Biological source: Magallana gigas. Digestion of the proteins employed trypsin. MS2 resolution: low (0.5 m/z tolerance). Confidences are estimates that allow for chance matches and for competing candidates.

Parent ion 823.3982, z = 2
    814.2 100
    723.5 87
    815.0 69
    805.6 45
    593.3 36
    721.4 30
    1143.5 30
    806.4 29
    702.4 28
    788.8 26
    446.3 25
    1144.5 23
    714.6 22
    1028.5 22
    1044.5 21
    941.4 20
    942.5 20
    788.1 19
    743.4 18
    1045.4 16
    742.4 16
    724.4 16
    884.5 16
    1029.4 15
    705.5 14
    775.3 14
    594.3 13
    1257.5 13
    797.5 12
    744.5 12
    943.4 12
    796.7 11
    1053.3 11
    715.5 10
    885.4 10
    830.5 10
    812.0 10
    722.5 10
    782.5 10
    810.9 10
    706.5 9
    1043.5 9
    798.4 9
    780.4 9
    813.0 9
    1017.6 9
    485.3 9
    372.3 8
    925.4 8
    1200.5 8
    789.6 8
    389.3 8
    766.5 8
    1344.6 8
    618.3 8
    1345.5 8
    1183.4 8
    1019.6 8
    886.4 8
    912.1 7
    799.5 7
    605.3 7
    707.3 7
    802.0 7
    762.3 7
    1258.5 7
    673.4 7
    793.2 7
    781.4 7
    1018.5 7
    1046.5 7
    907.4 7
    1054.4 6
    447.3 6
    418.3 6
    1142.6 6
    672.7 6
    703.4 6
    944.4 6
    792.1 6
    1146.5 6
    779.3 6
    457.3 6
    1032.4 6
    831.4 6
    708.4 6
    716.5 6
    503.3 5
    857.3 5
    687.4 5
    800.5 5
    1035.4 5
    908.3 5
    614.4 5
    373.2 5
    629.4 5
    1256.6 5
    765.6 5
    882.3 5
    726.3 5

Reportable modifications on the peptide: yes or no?
No.

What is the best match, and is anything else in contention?
#1 SITSNDSGYQFGTLR (confidence 99%)

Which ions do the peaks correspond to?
{"814.2": "prec-H2O++", "723.5": "y_13++", "593.3": "y_5", "721.4": "y_6", "1143.5": "y_10", "446.3": "y_4", "1144.5": "y_10 13C", "1028.5": "y_9", "941.4": "y_8", "884.5": "y_7", "1029.4": "y_9 13C", "594.3": "y_5 13C", "1257.5": "b_12 or y_11", "1053.3": "b_10", "885.4": "y_7 13C", "722.5": "y_6 13C", "485.3": "b_5-H2O", "925.4": "b_9", "1200.5": "b_11", "389.3": "y_3 or b_4", "1344.6": "y_12", "618.3": "b_6", "1345.5": "y_12 13C", "1183.4": "b_11-NH3", "762.3": "b_8", "907.4": "b_9-H2O", "1054.4": "b_10 13C", "447.3": "y_4 13C", "503.3": "b_5", "687.4": "b_7-H2O", "1035.4": "b_10-H2O"}

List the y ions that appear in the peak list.
y4, y5, y6, y7, y8, y9, y10, y12 and y13.

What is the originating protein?
Uncharacterized protein in xynA 3'region (CGI_10012077, K1QE80), residues 589 to 603 (other genes whose proteins hold it: 5).

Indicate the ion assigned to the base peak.
m/z 814.2: prec-H2O++, the whole peptide after loss of water.

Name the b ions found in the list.
b5, b6, b8, b9, b10 and b11.